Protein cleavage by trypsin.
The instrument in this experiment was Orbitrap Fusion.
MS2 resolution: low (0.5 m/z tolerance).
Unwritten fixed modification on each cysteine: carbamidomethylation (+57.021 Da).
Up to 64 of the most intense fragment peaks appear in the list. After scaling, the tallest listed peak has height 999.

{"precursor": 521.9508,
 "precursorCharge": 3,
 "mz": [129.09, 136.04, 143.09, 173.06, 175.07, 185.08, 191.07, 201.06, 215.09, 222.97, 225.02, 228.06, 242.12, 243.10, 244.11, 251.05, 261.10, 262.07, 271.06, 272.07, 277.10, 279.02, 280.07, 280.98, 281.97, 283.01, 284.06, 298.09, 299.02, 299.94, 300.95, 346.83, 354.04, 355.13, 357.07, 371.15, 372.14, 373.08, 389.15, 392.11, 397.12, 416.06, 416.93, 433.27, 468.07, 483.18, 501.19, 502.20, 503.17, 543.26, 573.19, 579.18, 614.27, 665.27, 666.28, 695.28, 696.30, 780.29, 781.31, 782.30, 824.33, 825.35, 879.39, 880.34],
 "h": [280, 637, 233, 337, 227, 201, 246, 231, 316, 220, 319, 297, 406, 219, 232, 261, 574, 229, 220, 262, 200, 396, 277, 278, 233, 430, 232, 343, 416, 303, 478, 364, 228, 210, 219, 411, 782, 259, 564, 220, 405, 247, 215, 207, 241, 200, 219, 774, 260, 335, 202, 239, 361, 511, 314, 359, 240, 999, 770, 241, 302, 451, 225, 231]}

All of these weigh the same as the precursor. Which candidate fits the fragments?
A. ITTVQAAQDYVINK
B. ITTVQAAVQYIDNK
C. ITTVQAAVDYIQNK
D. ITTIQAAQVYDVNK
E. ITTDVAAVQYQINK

C, i.e. ITTVQAAVDYIQNK.

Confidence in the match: 99%
Peak annotations:
136.04,Y immonium
215.09,b2
244.11,y2-NH3
261.10,y2
298.09,b3-H2O
371.15,y3-H2O
389.15,y3
502.20,y4
503.17,y4 isotope
543.26,b5
614.27,b6
665.27,y5
780.29,y6
879.39,y7